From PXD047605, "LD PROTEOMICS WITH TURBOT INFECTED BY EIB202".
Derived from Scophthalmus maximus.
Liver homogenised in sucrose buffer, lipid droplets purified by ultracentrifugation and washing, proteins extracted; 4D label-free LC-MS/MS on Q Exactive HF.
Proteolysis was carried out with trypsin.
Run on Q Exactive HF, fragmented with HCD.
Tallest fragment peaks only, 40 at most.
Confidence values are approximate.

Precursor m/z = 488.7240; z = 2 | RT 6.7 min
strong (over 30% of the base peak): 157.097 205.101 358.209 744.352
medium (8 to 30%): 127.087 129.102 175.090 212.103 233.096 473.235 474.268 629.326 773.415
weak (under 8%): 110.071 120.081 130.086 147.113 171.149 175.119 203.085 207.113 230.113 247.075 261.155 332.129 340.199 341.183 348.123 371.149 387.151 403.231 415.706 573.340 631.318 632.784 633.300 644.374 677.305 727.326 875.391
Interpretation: TMDGVDPNK 99%
Theoretical neutral mass: 975.4331 Da; Error: +0.3 ppm; Share of listed intensity explained: 77%; Backbone bonds with an ion: 7 of 8; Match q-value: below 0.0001; Protein's organism: Scophthalmus maximus; Order not fixed by the main ion series: G4-V5
Assignments: 129.102 y1-H2O, 130.086 y1-NH3, 147.113 y1, 157.097 internal-GV, 205.101 a2, 212.103 internal-PN, 233.096 b2, 247.075 internal-MD, 261.155 y2, 340.199 y3-H2O, 341.183 y3-NH3, 348.123 b3, 358.209 y3, 387.151 internal-DGVD, 473.235 y4, 629.326 y6, 727.326 y7-NH3, 744.352 y7, 875.391 y8